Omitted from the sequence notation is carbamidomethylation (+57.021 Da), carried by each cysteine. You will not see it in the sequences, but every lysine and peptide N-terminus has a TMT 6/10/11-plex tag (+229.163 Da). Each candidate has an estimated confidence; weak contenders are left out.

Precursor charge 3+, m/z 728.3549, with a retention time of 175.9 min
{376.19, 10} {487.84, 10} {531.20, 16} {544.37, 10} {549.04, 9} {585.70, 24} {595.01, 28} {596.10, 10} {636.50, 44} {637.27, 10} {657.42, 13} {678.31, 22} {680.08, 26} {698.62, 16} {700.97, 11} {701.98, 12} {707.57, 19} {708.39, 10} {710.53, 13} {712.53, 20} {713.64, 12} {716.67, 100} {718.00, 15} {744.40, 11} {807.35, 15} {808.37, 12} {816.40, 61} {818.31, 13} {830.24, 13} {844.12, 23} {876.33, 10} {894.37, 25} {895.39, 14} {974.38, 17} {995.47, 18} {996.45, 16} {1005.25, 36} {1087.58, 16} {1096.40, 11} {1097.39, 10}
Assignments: 531.20 = y4+; 678.31 = y5+ +M(+15.99); 807.35 = y6+ +E; 894.37 = y7+ +S; 995.47 = y8+ +T; 1096.40 = y9+ +T; 549.04 = y9++; 744.40 = b4+; 974.38 = b6+ +DD; 1087.58 = b7+ +L; 595.01 = b8++ +T; 1005.25 = b15++; 876.33 = y7-H2O+; 636.50 = b9-H2O++; 680.08 = b10-H2O++; 895.39 = y7+ isotope
Top hit: CQLLDDLTTSEM(+15.99)DQLR
ID confidence: very high
Other possibilities: none
PTMs: oxidation on M12; Theoretical neutral mass: 2182.0449 Da; Precursor error: -0.9 ppm; Share of listed intensity explained: 41%; Cleavages seen: 9 of 15; Source protein: Ubiquitin carboxyl-terminal hydrolase 24 (Usp24, B1AY13)

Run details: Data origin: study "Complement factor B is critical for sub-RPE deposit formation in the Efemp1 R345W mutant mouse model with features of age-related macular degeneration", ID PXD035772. Species sampled: Mus musculus. Digestion enzyme: trypsin. Measured on Orbitrap Fusion Lumos (CID). Expect fragment mass errors of up to 0.5 m/z.